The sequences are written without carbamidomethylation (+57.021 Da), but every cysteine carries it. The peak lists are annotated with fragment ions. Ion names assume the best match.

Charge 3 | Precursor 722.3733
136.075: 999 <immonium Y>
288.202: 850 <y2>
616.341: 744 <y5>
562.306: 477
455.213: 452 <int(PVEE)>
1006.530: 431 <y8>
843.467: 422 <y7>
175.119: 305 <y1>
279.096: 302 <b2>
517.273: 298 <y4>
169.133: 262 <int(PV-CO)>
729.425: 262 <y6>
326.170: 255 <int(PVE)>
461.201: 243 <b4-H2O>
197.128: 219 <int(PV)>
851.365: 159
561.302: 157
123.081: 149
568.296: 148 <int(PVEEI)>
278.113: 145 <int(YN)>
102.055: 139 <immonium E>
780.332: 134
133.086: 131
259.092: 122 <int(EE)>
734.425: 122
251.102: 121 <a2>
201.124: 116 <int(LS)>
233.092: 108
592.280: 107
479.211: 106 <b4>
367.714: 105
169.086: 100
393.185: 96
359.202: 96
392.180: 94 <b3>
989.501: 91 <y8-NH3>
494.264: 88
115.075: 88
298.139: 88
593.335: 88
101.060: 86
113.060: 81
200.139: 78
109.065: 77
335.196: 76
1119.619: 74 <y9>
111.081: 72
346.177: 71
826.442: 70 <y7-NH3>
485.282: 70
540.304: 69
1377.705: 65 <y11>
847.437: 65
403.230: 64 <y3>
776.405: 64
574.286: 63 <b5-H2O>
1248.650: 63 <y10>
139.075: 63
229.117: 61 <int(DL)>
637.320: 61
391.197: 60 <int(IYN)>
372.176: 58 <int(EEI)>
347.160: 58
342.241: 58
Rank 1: YDLSLPVEEIYNIVNDLR 99%
PTMs: none
Formula: C98H153N23O32
Monoisotopic mass: 2164.1052 Da
Mass error: -3.3 ppm
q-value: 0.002

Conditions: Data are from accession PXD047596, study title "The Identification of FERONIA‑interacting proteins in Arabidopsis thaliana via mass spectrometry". Organism(s): Arabidopsis thaliana. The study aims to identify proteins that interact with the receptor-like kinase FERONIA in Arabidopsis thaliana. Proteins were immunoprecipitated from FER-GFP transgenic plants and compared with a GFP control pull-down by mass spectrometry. Digestion enzyme: trypsin. MS2 spectra: HCD, acquired on Q Exactive HF-X.